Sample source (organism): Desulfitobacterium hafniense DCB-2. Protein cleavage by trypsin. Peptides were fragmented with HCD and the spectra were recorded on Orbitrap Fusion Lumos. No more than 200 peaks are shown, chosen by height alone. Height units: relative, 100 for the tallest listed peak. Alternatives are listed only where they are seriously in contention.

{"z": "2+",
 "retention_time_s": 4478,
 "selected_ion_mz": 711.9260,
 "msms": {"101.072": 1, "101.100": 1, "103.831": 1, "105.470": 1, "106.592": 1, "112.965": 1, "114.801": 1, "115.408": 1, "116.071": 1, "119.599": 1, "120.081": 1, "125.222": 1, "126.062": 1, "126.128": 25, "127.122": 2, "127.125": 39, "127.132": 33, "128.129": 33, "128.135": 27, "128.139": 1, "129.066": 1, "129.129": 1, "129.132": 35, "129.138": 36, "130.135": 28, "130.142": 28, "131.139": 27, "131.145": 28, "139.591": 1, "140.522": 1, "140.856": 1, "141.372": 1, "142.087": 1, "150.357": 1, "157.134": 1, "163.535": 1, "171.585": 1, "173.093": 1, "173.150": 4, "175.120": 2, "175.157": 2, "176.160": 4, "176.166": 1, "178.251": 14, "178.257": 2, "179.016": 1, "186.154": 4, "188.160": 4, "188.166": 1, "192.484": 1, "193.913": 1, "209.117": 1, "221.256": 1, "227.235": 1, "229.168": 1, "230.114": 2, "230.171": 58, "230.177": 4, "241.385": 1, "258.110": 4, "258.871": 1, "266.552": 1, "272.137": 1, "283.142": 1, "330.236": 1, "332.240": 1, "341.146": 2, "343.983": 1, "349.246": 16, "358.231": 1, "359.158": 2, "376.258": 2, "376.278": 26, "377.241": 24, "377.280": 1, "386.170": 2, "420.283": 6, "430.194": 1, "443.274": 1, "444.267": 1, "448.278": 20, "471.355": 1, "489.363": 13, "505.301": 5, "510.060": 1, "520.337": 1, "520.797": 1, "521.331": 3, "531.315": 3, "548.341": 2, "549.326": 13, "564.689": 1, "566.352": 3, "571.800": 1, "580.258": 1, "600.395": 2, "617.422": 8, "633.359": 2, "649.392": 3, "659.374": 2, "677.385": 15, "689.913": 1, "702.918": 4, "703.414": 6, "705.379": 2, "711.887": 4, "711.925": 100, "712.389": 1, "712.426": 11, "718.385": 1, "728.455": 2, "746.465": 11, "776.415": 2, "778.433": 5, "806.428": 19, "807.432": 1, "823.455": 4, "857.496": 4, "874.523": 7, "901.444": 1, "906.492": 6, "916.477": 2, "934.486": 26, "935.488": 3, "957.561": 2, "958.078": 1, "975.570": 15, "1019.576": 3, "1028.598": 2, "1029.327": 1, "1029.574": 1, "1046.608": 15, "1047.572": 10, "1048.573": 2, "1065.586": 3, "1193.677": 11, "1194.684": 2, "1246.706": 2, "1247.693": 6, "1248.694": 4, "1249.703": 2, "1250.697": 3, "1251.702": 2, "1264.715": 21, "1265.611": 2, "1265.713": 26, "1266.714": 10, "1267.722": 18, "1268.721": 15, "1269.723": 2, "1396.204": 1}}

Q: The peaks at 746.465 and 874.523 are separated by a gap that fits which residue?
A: Gap: 128.058 | Match: glutamine (Q) | Residue mass: 128.059

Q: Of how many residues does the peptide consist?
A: Residues: 8.

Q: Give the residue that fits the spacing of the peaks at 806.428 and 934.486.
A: Observed difference: 128.058. Matching residue: glutamine (Q). Residue mass: 128.059.

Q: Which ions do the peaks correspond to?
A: 376.278 -> y(1), 489.363 -> y(2), 617.422 -> y(3), 746.465 -> y(4), 874.523 -> y(5), 975.570 -> y(6), 1046.608 -> y(7), 377.241 -> b(1), 448.278 -> b(2), 549.326 -> b(3), 677.385 -> b(4), 806.428 -> b(5), 934.486 -> b(6), 1047.572 -> b(7), 471.355 -> y(2)-H2O, 600.395 -> y(3)-NH3, 728.455 -> y(4)-H2O, 857.496 -> y(5)-NH3, 957.561 -> y(6)-H2O, 1028.598 -> y(7)-H2O, 531.315 -> b(3)-H2O, 659.374 -> b(4)-H2O, 916.477 -> b(6)-H2O, 349.246 -> a(1), 420.283 -> a(2), 521.331 -> a(3), 649.392 -> a(4), 778.433 -> a(5), 906.492 -> a(6), 1019.576 -> a(7), 702.918 -> precursor-H2O^2, 703.414 -> precursor-NH3^2, 711.925 -> precursor^2, 173.093 -> internal-AT, 230.114 -> internal-TQ, 258.110 -> internal-QE, 341.146 -> internal-TQE-H2O, 359.158 -> internal-TQE, 386.170 -> internal-QEQ, 430.194 -> internal-ATQE, 101.072 -> immonium Q, 120.081 -> immonium F, 230.171 -> whole tag, 126.128 -> tag reporter, 127.122 -> tag reporter, 127.125 -> tag reporter, 127.132 -> tag reporter, 128.129 -> tag reporter, 128.135 -> tag reporter, 128.139 -> tag reporter, 129.129 -> tag reporter, 129.132 -> tag reporter, 129.138 -> tag reporter, 130.135 -> tag reporter, 130.142 -> tag reporter, 131.139 -> tag reporter, 131.145 -> tag reporter, 377.280 -> y(1) M+1, 712.426 -> precursor^2 M+1, 807.432 -> b(5) M+1, 935.488 -> b(6) M+1, 1048.573 -> b(7) M+1

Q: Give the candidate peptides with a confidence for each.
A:
1. [+229.1629]-FATQEQIK[+229.1629] [secure]

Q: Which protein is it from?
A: UspA domain protein (Dhaf_0870, B8FX47), residues 49 to 56.

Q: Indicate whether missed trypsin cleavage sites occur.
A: It has none.

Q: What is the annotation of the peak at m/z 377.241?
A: m/z 377.241 is due to b(1), that is, the first residue (F), charge 1+.